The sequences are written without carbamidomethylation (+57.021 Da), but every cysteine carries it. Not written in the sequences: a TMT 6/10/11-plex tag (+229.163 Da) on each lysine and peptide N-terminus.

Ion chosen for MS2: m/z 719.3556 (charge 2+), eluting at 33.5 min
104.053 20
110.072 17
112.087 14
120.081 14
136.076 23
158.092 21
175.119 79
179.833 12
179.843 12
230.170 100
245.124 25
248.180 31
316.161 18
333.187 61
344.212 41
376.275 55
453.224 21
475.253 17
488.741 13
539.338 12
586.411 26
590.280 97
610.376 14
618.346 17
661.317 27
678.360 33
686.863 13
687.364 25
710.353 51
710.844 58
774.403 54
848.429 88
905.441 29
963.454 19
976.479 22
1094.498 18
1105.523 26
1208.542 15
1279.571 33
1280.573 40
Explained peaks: 175.119 = y1, 333.187 = y3, 848.429 = y8, 963.454 = y9, 1094.498 = y10, 344.212 = b1, 475.253 = b2, 590.280 = b3, 661.317 = b4, 774.403 = b5, 905.441 = b6, 976.479 = b7, 1105.523 = b8, 158.092 = y1-NH3, 245.124 = y2-NH3, 316.161 = y3-NH3, 710.353 = precursor-H2O^2, 710.844 = precursor-NH3^2, 104.053 = immonium M, 112.087 = immonium R-NH3, 230.170 = cleaved tag
Best hit: NMDALMAEASR, 99%
Mods: only the fixed ones
Calculated monoisotopic mass: 1436.6955 Da
Backbone bonds with an ion: 9 of 10
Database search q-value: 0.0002
Protein match: DNA ligase (ligA, A0ABX6ND56)
Position in protein: 549-559
Species: Oceanidesulfovibrio marinus
Precursor neutral mass: 1436.697 Da

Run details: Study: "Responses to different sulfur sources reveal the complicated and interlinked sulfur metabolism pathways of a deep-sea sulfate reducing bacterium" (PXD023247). The biological source of the sample is Oceanidesulfovibrio marinus. Sample conditions: run type: fraction series; strain: CS1; material: cells. Digestion was done with trypsin. Acquisition: HCD on Q Exactive Plus.